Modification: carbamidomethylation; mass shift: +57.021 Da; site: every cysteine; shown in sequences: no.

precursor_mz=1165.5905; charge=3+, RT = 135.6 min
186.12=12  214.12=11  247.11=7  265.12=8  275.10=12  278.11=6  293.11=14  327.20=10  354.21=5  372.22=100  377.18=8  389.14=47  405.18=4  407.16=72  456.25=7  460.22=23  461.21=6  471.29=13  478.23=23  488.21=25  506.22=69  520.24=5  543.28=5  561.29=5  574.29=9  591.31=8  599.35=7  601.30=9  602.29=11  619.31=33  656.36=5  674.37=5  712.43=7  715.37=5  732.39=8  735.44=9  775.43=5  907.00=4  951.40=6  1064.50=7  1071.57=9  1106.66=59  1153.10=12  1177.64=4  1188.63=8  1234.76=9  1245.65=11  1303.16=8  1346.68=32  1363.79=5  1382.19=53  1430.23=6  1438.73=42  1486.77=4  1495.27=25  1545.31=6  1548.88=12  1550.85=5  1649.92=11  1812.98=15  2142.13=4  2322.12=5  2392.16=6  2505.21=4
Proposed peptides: {"EYNVIIASDNAYSEIYTGQEKPPSILQVPGAK": "99%"}
Elemental formula: C157H244N38O52
Calculated mass: 3493.7617 Da
Error: -3.4 ppm
Explained intensity: 86%
Cleavages seen: 21 of 31
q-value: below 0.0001
Protein match: LL-diaminopimelate aminotransferase (dapL, O66630)
Residues: 197-228
Precursor neutral mass: 3493.750 Da
Stretches of unproven order: E1-Y2, S13-I15, G18-Q19, P22-I25, P29-K32
Labelled peaks: 372.22 y4 | 471.29 y5 | 599.35 y6 | 712.43 y7 | 1106.66 y11 | 1234.76 y12 | 1363.79 y13 | 1548.88 y15 | 1649.92 y16 | 1812.98 y17 | 907.00 y17++ | 2142.13 y20 | 1071.57 y20++ | 1153.10 y21++ | 1188.63 y22++ | 1245.65 y23++ | 1303.16 y24++ | 1346.68 y25++ | 1382.19 y26++ | 1438.73 y27++ | 1495.27 y28++ | 293.11 b2 | 407.16 b3 | 506.22 b4 | 619.31 b5 | 732.39 b6 | 354.21 y4-H2O | 1430.23 y27-NH3++ | 1486.77 y28-NH3++ | 275.10 b2-H2O | 389.14 b3-H2O | 488.21 b4-H2O | 601.30 b5-H2O | 602.29 b5-NH3 | 715.37 b6-NH3 | 265.12 a2 | 478.23 a4 | 591.31 a5 | 186.12 int. NV-CO | 214.12 int. NV | 278.11 int. YN | 327.20 int. NVI | 377.18 int. YNV

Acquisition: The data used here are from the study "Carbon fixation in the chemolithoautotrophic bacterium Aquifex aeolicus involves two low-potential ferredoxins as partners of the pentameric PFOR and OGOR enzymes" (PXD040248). The sample was taken from Aquifex aeolicus. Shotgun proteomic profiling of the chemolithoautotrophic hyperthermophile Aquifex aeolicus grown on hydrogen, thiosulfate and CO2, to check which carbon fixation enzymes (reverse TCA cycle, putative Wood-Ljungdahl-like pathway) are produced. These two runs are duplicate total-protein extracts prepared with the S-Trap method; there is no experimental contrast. Sample conditions: strain: VF5; material: cells; medium: SME mineral medium with thiosulfate under H2/CO2; time: late exponential phase; extract: total protein extract (5% SDS), S-Trap digestion. The digesting enzyme was trypsin. The fragmentation method was HCD, and the measurements were made on Q Exactive.